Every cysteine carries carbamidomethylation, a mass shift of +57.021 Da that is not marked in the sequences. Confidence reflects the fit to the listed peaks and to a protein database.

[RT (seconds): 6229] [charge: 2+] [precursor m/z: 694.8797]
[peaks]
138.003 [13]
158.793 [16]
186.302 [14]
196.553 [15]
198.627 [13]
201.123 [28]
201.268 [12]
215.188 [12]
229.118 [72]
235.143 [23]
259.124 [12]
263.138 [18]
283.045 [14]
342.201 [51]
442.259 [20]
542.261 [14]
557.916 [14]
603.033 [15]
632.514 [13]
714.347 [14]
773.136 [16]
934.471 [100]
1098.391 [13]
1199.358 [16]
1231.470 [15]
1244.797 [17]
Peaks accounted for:
- 201.123: a2
- 229.118: b2
- 235.143: int YV-CO
- 263.138: int YV
- 342.201: b3
- 934.471: y8
Best match: DLLIPTYVANNR (confidence 90%)
Error: -0.8 ppm; Backbone bonds with an ion: 3 of 11; From protein: EBP cholestenol delta-isomerase (EBP, A0A671W8V4); Protein's organism: Sparus aurata; Observed mass: 1387.745 Da

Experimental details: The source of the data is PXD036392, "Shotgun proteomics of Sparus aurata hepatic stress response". The sample was obtained from Sparus aurata. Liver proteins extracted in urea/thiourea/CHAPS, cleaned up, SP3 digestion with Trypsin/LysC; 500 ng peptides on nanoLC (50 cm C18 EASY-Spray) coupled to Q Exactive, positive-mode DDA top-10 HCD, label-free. Experimental condition: material: liver; trial: net handling; time: 45 days. The proteins were cleaved with trypsin. Instrument: Q Exactive.